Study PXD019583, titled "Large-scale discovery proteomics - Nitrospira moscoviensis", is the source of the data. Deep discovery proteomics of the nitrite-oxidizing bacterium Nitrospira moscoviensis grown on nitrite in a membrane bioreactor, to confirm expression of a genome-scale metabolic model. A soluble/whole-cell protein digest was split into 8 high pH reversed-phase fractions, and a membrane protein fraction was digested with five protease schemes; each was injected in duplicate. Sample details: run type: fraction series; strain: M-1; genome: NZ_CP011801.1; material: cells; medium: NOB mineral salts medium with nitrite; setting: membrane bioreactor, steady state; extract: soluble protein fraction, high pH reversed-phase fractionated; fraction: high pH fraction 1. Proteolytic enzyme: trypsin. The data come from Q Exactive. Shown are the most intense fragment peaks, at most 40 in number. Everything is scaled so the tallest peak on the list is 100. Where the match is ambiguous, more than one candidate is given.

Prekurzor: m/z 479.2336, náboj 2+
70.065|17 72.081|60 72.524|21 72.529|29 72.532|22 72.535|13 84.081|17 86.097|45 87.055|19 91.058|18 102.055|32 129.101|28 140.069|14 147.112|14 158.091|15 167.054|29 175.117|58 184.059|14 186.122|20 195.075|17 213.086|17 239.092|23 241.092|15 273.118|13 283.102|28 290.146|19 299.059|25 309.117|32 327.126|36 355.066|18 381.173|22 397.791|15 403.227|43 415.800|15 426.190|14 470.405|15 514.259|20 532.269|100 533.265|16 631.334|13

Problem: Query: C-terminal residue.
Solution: Arginine [R].

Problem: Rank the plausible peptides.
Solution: (-17.03)-QTNVELDR
P(correct): 99%

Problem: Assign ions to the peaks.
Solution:
* 72.081 = imm(V)
* 86.097 = imm(L/I)
* 87.055 = imm(N)
* 102.055 = imm(E)
* 158.091 = y(1)-NH3
* 175.117 = y(1)
* 195.075 = b(2)-H2O
* 213.086 = b(2)
* 273.118 = y(2)-NH3
* 290.146 = y(2)
* 309.117 = b(3)-H2O
* 327.126 = b(3)
* 403.227 = y(3)
* 426.190 = b(4)
* 514.259 = y(4)-H2O
* 532.269 = y(4)
* 631.334 = y(5)